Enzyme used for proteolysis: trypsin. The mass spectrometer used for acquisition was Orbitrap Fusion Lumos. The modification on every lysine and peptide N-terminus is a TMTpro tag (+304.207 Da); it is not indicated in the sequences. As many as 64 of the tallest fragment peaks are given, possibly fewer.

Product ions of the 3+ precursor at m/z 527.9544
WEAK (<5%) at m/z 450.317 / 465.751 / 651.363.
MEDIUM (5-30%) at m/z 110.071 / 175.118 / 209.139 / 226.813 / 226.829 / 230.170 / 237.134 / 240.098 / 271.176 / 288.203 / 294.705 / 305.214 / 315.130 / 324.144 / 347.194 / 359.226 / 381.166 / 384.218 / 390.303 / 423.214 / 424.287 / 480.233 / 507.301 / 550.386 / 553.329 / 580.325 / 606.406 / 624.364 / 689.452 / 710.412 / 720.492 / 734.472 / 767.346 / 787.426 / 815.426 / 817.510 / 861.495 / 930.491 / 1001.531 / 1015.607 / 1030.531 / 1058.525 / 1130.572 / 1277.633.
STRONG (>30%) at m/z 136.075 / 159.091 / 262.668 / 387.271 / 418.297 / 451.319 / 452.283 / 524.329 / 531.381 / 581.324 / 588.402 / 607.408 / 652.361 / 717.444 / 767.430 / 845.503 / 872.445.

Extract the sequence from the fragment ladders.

A neutral mass of 1580.841 Da follows from the precursor at m/z 527.9544 with charge 3+.

From a start of water plus a proton (19.018), the y ions read from the C-terminal end:
y1 175.118: +156.100 = R
y2 288.203: +113.085 = L/I
y3 387.271: +99.068 = V
y4 524.329: +137.058 = H
y5 710.412: +186.083 = W
y6 767.430: +57.018 = G
y7 930.491: +163.061 = Y
y8 1001.531: +71.040 = A
y9 1130.572: +129.041 = E
Delta (MH+ - last y): 451.28 = F with the terminal +304.21

For the b series, read from the N-terminus and start from a proton (1.007):
b1 452.283: +451.276 = F with the terminal +304.21
b2 581.324: +129.041 = E
b3 652.361: +71.037 = A
b4 815.426: +163.065 = Y
b5 872.445: +57.019 = G
b6 1058.525: +186.080 = W

The match is the peptide FEAYGWHVIR. Its calculated mass is 1580.842 Da. The masses do not tell L from I, so that choice is not read from the ladders.

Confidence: firm
What each peak is:
110.07  immonium H
136.08  immonium Y
159.09  immonium W
175.12  y1
209.14  int. HV-28
237.13  int. HV
262.67  y4^2+
271.18  y2-17
288.20  y2
305.21  cleaved tag
324.14  int. WH
347.19  y5-17^2+
381.17  int. GWH
384.22  y6^2+
387.27  y3
423.21  int. WHV
424.29  a1
452.28  b1
465.75  y7^2+
480.23  int. GWHV
507.30  y4-17
524.33  y4
553.33  a2
581.32  b2
624.36  a3
652.36  b3
710.41  y5
767.43  y6
787.43  a4
815.43  b4
872.45  b5
930.49  y7
1001.53  y8
1030.53  a6
1058.53  b6
1130.57  y9